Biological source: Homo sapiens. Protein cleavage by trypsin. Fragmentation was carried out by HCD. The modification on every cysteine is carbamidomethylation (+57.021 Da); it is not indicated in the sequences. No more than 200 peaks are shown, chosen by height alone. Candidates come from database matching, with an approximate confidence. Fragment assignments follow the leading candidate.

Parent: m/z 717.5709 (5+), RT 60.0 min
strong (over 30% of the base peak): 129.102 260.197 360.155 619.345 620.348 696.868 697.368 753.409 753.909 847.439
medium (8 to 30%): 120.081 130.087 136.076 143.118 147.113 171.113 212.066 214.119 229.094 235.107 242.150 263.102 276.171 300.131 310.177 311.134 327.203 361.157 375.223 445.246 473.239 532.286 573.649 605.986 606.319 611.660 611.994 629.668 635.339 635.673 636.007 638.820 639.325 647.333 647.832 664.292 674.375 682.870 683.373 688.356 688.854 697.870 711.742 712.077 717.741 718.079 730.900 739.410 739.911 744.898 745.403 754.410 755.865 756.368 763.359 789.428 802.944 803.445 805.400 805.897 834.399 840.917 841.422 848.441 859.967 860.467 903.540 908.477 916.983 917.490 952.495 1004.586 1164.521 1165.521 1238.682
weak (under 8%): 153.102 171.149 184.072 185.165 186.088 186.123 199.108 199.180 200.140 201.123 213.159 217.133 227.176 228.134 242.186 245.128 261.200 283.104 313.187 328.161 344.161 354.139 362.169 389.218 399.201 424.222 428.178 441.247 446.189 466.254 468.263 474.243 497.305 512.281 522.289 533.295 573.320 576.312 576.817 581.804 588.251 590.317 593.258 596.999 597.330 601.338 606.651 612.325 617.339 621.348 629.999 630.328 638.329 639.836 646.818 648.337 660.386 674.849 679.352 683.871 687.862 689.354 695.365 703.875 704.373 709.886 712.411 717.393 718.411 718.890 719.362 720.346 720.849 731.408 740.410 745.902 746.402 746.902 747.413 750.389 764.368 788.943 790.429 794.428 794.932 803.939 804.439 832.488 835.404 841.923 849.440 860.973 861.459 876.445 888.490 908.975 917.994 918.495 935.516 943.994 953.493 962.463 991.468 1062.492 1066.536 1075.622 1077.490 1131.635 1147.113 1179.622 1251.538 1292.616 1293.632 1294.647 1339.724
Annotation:
120.081,imm. F
129.102,y1-H2O
130.087,y1-NH3
136.076,imm. Y
143.118,int. GL-CO
147.113,y1
171.113,int. GL
185.165,int. VL-CO
186.088,int. NA
186.123,int. NV-CO
200.140,int. LN-CO
213.159,int. VL
214.119,int. NV
217.133,int. PF-CO
228.134,int. LN
229.094,int. NN
235.107,a2
242.150,int. AAV
242.186,y2-H2O
245.128,int. PF
260.197,y2
261.200,y2 isotope
263.102,b2
276.171,int. FK
300.131,int. NNA
310.177,y5^2
313.187,int. AAVA
327.203,int. LNV
328.161,int. VNN
360.155,int. PFD
361.157,int. PFD isotope
375.223,y3
389.218,int. AVAF
399.201,int. VNNA
424.222,y7^2
441.247,int. LVNN
446.189,int. KSDD
473.239,int. PFDI
474.243,int. PFDI isotope
522.289,y4
532.286,b4
573.649,b15^3
581.804,b10-NH3^2
588.251,int. PMPFD
590.317,b10^2
601.338,y5-H2O
611.660,b16^3
611.994,b16^3 isotope
612.325,b16^3 2nd isotope
619.345,y5
620.348,y5 isotope
621.348,y5 2nd isotope
635.339,b17^3
635.673,b17^3 isotope
636.007,b17^3 2nd isotope
638.329,b11-H2O^2
638.820,b11-NH3^2
639.325,b11-NH3^2 isotope
646.818,y11^2
647.333,b11^2
647.832,b11^2 isotope
648.337,b11^2 2nd isotope
660.386,b5
687.862,b12-H2O^2
688.356,b12-NH3^2
688.854,b12-NH3^2 isotope
689.354,b12-NH3^2 2nd isotope
696.868,b12^2
697.368,b12^2 isotope
697.870,b12^2 2nd isotope
720.346,y12^2
720.849,y12^2 isotope
744.898,b13-NH3^2
745.403,b13-NH3^2 isotope
745.902,b13-NH3^2 2nd isotope
746.402,b13-NH3^2 3rd isotope
750.389,y6
753.409,b13^2
753.909,b13^2 isotope
754.410,b13^2 2nd isotope
755.865,y13^2
756.368,y13^2 isotope
789.428,b6
790.429,b6 isotope
794.428,b14-NH3^2
794.932,b14-NH3^2 isotope
802.944,b14^2
803.445,b14^2 isotope
805.400,y14^2
805.897,y14^2 isotope
840.917,y15^2
841.422,y15^2 isotope
841.923,y15^2 2nd isotope
847.439,y7
848.441,y7 isotope
849.440,y7 2nd isotope
859.967,b15^2
860.467,b15^2 isotope
860.973,b15^2 2nd isotope
876.445,y16^2
908.477,b16-NH3^2
908.975,b16-NH3^2 isotope
916.983,b16^2
917.490,b16^2 isotope
917.994,b16^2 2nd isotope
918.495,b16^2 3rd isotope
943.994,b17-NH3^2
952.495,b7
953.493,b7 isotope
962.463,y8
1066.536,b9
1077.490,y9
1164.521,y10
1165.521,y10 isotope
1179.622,b10
1292.616,y11
Putative peptide: DFLRKEYGGLNVLVNNAAVAFKSDDPMPFDIK
How sure: confident, 99%
Mods: none; Chemical formula: C163H251N41O48S; Precursor error: +0.0 ppm; Cleavages seen: 28 of 31; Protein: Carbonyl reductase [NADPH] 3 (CBR3, O75828); Species: Homo sapiens; Observed mass: 3582.818 Da; Order not fixed by the main ion series: D1-F2, L3-R4